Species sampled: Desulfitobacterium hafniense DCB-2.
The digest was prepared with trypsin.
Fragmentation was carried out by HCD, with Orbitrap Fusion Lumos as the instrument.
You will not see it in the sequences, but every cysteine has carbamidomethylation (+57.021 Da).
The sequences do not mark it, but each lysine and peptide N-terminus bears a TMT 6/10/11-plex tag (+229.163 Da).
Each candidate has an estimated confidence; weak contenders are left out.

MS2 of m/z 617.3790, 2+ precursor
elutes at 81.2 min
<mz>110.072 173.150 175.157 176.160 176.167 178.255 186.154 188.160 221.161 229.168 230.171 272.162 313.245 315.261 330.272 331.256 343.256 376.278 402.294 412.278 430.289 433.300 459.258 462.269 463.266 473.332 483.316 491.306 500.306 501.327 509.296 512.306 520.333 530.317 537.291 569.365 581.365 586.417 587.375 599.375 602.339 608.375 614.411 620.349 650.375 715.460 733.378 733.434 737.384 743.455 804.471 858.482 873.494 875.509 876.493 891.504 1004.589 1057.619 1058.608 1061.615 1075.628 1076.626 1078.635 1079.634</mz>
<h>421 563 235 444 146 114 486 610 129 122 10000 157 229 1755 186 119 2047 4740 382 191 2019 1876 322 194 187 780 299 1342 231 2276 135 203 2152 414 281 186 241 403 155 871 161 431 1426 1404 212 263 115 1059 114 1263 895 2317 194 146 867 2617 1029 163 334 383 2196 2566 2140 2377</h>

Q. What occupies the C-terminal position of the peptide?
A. It is lysine (K).

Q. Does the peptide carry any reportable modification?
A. No.

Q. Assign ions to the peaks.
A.
m/z 230.17: tag ion
m/z 272.16: SAL internal
m/z 315.26: a1
m/z 343.26: b1
m/z 376.28: y1
m/z 402.29: a2
m/z 412.28: b2-H2O
m/z 430.29: b2
m/z 473.33: a3
m/z 483.32: b3-H2O
m/z 491.31: y2
m/z 501.33: b3
m/z 586.42: a4
m/z 602.34: y3-H2O
m/z 608.38: prec-H2O++
m/z 614.41: b4
m/z 620.35: y3
m/z 715.46: a5
m/z 733.43: y4
m/z 743.46: b5
m/z 804.47: y5
m/z 858.48: b6
m/z 873.49: y6-H2O
m/z 891.50: y6

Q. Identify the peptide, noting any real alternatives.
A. LSALEDK
Est. probability: 99%
Could also be: nothing close

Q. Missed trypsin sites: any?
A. No missed cleavages.

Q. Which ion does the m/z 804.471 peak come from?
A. The peak at m/z 804.471 is the ion y5, which here means the last 5 residues (ALEDK), charge 1+.